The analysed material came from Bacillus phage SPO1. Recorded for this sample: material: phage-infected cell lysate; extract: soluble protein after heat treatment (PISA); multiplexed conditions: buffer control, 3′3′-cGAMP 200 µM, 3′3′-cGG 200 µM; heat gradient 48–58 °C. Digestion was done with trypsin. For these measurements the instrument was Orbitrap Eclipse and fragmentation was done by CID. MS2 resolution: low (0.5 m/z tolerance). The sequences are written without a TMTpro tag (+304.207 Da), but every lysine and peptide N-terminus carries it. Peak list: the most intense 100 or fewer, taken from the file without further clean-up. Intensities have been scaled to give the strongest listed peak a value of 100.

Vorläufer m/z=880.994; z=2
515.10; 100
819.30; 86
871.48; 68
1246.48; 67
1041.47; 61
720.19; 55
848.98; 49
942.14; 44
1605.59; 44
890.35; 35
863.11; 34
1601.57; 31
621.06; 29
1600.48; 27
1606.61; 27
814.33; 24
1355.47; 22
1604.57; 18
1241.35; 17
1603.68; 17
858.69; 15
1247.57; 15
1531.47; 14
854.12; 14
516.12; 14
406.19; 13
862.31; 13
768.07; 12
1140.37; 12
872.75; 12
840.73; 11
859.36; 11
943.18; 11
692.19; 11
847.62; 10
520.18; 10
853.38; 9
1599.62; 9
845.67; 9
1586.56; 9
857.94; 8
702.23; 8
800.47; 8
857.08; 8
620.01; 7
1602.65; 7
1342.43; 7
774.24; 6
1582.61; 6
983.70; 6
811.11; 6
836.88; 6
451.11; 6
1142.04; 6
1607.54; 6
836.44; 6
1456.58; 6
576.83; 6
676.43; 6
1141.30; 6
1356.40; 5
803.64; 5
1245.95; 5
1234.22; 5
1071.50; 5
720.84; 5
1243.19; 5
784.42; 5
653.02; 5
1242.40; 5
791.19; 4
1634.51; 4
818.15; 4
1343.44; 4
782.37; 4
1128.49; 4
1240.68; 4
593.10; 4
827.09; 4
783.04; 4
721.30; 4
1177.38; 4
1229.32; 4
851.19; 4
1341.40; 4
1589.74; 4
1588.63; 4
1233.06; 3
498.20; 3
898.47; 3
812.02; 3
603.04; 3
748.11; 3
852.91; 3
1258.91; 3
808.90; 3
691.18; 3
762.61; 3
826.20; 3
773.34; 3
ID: TNTVVAPGSDAGVLR
Match probability: 99%
Share of listed intensity explained: 49% | Backbone bonds with an ion: 9 of 14 | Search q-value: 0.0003
Annotated peaks: [(406.19, "b1"), (515.10, "y5"), (516.12, "y5 isotope"), (520.18, "b2"), (593.10, "a3"), (603.04, "b3-H2O"), (621.06, "b3"), (692.19, "a4"), (702.23, "b4-H2O"), (720.19, "b4"), (774.24, "y8"), (791.19, "a5"), (819.30, "b5"), (853.38, "y9-H2O"), (862.31, "a6"), (890.35, "b6"), (942.14, "y10"), (943.18, "y10 isotope"), (1041.47, "y11"), (1140.37, "y12"), (1141.30, "y12 isotope"), (1241.35, "y13"), (1242.40, "y13 isotope"), (1246.48, "b10"), (1247.57, "b10 isotope"), (1355.47, "y14"), (1456.58, "b13-NH3"), (1586.56, "b14")]